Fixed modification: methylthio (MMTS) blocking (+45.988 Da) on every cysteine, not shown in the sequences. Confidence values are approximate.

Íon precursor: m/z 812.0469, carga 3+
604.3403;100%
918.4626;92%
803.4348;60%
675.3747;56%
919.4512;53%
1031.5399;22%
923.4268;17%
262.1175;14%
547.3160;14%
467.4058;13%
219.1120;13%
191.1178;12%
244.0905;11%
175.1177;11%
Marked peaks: 175.12 y1, 191.12 a2, 219.11 b2, 244.09 internal-NE, 262.12 internal-FN, 547.32 y5, 604.34 y6, 675.37 y7, 803.43 y8, 918.46 y9, 1031.54 y10
Proposed sequence: AFEYNM(ox)QIFNELDQAGSTLAR (prob. 90%)
Modifications: oxidation on M6; Molecular formula: C106H160N28O36S; Calculated mass: 2433.1271 Da; Precursor error: -3.4 ppm; Matched intensity: 83%; From protein: Heme oxygenase 2 (HMOX2, P30519); Location: 226-246; Protein's organism: Homo sapiens; Order taken from the database: A1-F2, E3-E11, S17-A20

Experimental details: The sample under study is from Homo sapiens. The digesting enzyme was trypsin. Mass spectrometer: Q Exactive. Fragmentation method: HCD.